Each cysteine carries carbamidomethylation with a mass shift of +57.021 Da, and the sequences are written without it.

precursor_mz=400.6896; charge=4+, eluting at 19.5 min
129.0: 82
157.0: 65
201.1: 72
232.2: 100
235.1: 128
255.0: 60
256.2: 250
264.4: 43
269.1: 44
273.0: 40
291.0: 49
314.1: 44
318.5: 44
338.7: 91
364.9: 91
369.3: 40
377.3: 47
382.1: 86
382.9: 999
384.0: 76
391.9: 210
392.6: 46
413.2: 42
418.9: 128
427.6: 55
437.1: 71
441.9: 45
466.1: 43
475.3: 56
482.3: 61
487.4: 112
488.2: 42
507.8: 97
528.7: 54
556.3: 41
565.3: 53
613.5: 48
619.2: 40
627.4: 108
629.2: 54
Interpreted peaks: 232.2 y2, 482.3 y4, 629.2 y5, 487.4 y9(2+), 382.9 y11(3+), 556.3 b5, 627.4 b6, 364.9 b7(2+)
Best candidate: GEHMTATATAM[+15.9949]HLGR (very likely, 90%)
Monoisotopic mass: 1598.7293 Da | Mass error: -0.0 ppm | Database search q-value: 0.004 | Source protein: Competence protein ComA (H641_06618, U1GD43) | Neutral mass: 1598.729 Da

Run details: The sample is from Cutibacterium granulosum DSM 20700. Peptides were generated by digestion with trypsin. The instrument in this experiment was Orbitrap Fusion Lumos; ions were fragmented by CID. Fragment masses are of low resolution, good to about 0.5 m/z.